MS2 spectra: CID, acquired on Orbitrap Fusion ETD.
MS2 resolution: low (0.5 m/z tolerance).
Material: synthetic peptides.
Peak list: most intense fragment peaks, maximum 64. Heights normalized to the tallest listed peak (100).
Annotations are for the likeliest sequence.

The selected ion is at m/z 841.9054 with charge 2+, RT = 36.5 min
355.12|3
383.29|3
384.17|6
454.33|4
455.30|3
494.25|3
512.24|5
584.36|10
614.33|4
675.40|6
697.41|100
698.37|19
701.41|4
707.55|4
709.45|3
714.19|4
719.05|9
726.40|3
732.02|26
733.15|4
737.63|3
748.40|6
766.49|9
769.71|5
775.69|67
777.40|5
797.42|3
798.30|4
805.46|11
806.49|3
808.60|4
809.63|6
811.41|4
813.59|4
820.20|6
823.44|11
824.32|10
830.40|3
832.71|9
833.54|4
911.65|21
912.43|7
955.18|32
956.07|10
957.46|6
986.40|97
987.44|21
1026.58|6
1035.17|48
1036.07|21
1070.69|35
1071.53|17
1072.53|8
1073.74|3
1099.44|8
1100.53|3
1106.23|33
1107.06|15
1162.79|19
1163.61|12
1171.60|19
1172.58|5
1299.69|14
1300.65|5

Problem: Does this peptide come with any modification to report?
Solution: No, nothing to report.

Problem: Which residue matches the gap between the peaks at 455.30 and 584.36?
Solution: The observed gap, 129.06, agrees with the residue mass of glutamate (E), 129.04.

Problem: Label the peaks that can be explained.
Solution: 512.24 [y4], 726.40 [y6 +DV], 986.40 [y8 +PY], 1099.44 [y9 +I], 455.30 [b4], 584.36 [b5 +E], 697.41 [b6 +I], 957.46 [b8 +PY], 1072.53 [b9 +D], 1171.60 [b10 +V], 1299.69 [b11 +Q], 732.02 [b12++ +Y], 775.69 [b13++ +S], 494.25 [y4-H2O], 777.40 [b7-NH3], 766.49 [a7 or b13-H2O++], 832.71 [precursor-H2O++], 698.37 [b6 13C], 987.44 [y8 13C], 1100.53 [y9 13C], 1172.58 [b10 13C], 1300.65 [b11 13C]

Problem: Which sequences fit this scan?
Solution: NRLAEIPYDVQYSD - very strong, 99%